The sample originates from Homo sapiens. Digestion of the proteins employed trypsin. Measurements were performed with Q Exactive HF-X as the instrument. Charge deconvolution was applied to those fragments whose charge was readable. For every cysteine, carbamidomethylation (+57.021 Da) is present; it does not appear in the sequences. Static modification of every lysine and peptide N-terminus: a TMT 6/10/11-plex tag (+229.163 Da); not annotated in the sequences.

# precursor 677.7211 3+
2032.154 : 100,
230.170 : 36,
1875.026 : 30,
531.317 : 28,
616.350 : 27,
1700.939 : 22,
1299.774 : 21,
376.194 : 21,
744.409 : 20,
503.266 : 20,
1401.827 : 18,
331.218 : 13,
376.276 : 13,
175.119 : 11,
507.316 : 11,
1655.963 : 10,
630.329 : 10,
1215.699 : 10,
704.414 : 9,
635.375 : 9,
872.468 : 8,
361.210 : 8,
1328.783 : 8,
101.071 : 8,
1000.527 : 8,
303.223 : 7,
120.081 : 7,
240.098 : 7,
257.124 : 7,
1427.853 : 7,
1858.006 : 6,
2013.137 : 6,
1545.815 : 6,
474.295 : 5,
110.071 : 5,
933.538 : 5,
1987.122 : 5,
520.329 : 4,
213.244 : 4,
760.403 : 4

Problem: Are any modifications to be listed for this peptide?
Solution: None.

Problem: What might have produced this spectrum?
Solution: TPSDVKELVLDNSR [0.99]

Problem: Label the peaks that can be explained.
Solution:
tag ion	230.170
y13	1700.939
y3	376.194
y10	1401.827
b1	331.218
y1	175.119
b11	1655.963
b4	630.329
b7	1215.699
b8	1328.783
a1	303.223
b9	1427.853